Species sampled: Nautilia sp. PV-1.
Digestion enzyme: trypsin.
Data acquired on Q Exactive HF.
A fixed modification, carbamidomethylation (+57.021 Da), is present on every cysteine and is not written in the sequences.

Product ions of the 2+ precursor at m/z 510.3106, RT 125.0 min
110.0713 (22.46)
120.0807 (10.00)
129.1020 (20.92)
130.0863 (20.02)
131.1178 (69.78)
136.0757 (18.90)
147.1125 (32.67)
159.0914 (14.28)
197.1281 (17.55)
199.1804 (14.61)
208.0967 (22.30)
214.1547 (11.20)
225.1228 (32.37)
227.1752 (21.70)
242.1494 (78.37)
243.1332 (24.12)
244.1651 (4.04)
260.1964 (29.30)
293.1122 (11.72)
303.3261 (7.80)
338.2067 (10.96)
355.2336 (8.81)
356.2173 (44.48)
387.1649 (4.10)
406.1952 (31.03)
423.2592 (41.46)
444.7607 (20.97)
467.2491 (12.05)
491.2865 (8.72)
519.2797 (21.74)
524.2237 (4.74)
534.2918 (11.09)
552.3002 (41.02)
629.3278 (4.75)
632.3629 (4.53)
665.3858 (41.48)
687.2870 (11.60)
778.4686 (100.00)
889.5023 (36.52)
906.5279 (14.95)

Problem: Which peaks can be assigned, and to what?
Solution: 147.1125 (y1 +K); 260.1964 (y2 +L); 423.2592 (y3 +Y); 552.3002 (y4 +E); 665.3858 (y5 +I); 778.4686 (y6 +I); 906.5279 (y7 +Q); 242.1494 (b2 +LQ); 355.2336 (b3 +I); 129.1020 (y1-H2O); 130.0863 (y1-NH3); 534.2918 (y4-H2O); 889.5023 (y7-NH3); 444.7607 (y7-H2O²⁺); 225.1228 (b2-NH3); 338.2067 (b3-NH3); 214.1547 (a2); 199.1804 (II-CO internal); 227.1752 (II internal); 243.1332 (IE internal); 293.1122 (EY internal); 356.2173 (IIE internal); 406.1952 (IEY internal); 519.2797 (IIEY internal); 136.0757 (imm. Y)

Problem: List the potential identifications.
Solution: LQIIEYLK
Est. probability: 99%

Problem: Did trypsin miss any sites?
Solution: No missed cleavages.

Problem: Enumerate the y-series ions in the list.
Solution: y1, y2, y3, y4, y5, y6 and y7.